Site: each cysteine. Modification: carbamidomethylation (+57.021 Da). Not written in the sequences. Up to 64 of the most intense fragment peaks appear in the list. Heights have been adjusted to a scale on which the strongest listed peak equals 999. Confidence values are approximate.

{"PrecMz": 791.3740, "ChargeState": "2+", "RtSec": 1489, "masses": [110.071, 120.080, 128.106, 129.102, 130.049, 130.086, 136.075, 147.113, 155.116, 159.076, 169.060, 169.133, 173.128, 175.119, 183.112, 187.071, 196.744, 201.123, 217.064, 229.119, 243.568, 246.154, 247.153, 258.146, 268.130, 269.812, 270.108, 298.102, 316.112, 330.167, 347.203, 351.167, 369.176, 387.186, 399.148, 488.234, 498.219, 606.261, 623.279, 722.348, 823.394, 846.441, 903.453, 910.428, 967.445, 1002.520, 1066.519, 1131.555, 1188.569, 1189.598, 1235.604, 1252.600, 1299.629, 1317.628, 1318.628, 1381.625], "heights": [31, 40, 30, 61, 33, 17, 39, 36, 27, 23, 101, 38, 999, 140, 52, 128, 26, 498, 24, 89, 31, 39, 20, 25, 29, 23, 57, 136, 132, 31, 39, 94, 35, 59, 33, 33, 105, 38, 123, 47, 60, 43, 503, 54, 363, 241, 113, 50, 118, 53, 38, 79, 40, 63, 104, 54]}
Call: TVEGEVGSTVM[Oxidation]ETAR
Estimated confidence: 99%
Close rivals: nothing close
Calculated mass: 1580.7352 Da; Precursor mass error: -1.1 ppm; Backbone bonds with an ion: 12 of 14; From protein: (2Fe-2S) ferredoxin (fdx, A0A9W6GRA1); Neutral mass: 1580.733 Da; Stretches of unproven order: T1-V2, M11-E12
Labelled peaks: 159.076 -> internal EG-CO, 169.060 -> internal EG-H2O, 173.128 -> a2, 175.119 -> y1, 183.112 -> b2-H2O, 187.071 -> internal EG, 201.123 -> b2, 229.119 -> internal VE, 246.154 -> y2, 298.102 -> internal EGE-H2O, 316.112 -> internal EGE, 330.167 -> b3, 347.203 -> y3, 369.176 -> b4-H2O, 387.186 -> b4, 498.219 -> b5-H2O, 623.279 -> y5, 722.348 -> y6, 823.394 -> y7, 903.453 -> y9-CH4SO, 910.428 -> y8, 967.445 -> y9, 1002.520 -> y10-CH4SO, 1066.519 -> y10, 1131.555 -> y11-CH4SO, 1317.628 -> y13-CH4SO, 1381.625 -> y13

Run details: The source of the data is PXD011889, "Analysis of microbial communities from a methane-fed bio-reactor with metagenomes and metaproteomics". Recorded for this sample: organism: bioreactor microbial community (Methylocystis, Pseudoxanthomonas, Meiothermus); treatment: methane with selenate as electron acceptor. Enzyme: trypsin. Mass spectrometer Q Exactive Plus, fragmentation HCD.